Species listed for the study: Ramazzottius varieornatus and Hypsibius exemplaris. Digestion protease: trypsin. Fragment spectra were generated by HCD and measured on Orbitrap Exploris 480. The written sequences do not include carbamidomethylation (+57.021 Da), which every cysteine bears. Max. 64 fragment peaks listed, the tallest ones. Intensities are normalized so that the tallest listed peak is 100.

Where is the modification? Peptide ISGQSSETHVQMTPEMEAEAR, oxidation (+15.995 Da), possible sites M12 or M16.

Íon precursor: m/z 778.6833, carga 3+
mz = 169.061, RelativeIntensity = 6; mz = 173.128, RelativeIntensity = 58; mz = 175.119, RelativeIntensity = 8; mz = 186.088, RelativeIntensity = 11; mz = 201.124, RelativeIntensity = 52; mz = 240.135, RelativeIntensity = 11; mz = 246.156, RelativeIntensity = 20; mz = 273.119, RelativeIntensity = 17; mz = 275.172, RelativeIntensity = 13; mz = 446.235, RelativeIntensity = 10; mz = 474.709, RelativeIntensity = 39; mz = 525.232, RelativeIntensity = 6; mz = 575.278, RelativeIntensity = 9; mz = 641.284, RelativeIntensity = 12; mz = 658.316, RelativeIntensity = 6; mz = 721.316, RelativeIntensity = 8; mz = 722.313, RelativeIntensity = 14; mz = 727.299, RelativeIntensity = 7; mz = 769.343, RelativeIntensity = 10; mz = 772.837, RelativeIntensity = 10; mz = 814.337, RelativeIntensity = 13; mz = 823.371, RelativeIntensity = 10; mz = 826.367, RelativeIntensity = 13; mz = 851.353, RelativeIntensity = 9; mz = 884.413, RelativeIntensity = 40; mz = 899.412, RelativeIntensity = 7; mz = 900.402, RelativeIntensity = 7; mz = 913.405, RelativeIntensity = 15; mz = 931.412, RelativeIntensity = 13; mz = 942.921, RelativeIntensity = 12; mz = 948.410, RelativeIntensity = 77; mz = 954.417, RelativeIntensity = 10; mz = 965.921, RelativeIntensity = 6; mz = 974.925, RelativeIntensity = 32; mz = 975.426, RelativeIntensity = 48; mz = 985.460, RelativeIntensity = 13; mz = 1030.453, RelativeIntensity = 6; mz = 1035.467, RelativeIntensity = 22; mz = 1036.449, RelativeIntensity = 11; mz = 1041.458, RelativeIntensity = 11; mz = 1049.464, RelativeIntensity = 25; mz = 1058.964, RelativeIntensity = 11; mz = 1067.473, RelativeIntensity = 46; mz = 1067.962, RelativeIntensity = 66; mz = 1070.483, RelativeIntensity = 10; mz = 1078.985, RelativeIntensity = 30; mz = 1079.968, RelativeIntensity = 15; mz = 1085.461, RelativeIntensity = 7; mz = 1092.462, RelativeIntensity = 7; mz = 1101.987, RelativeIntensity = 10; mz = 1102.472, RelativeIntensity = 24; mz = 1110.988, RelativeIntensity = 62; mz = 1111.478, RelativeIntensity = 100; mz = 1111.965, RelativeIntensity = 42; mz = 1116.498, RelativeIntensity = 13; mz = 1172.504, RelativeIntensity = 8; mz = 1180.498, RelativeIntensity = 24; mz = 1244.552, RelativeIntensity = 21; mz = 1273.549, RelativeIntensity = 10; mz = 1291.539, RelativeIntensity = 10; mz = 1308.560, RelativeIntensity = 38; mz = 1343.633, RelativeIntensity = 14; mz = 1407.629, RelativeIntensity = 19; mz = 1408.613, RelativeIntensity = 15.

Assigned site M16: ISGQSSETHVQMTPEM(+15.99)EAEAR. A fit to y8^2+ at 474.709, y8 at 948.410 and y9 at 1049.464 is obtained with M16 and not with M12.

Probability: 99%
Peak labels: a2 (173.128) | y1 (175.119) | internal-GQ (186.088) | b2 (201.124) | b3-H2O (240.135) | y2 (246.156) | internal-SGQ (273.119) | y4 (446.235) | y8^2+ (474.709) | y9^2+ (525.232) | y5 (575.278) | y6-CH4SO (658.316) | y6 (722.313) | y13^2+ (772.837) | y14^2+ (823.371) | y7 (851.353) | y8-CH4SO (884.413) | y16-CH4SO^2+ (899.412) | y16^2+ (931.412) | y17-CH4SO^2+ (942.921) | y8 (948.410) | y17-H2O^2+ (965.921) | y17^2+ (974.925) | y17^2+ iso1 (975.426) | y9-CH4SO (985.460) | y19-CH4SO^2+ (1035.467) | y9 (1049.464) | y19^2+ (1067.473) | y20-CH4SO^2+ (1078.985) | y20-H2O^2+ (1101.987) | y20-NH3^2+ (1102.472) | y20^2+ (1110.988) | y10-CH4SO (1116.498) | y10 (1180.498) | y11-CH4SO (1244.552) | y11-NH3 (1291.539) | y11 (1308.560) | y12-CH4SO (1343.633) | y12 (1407.629)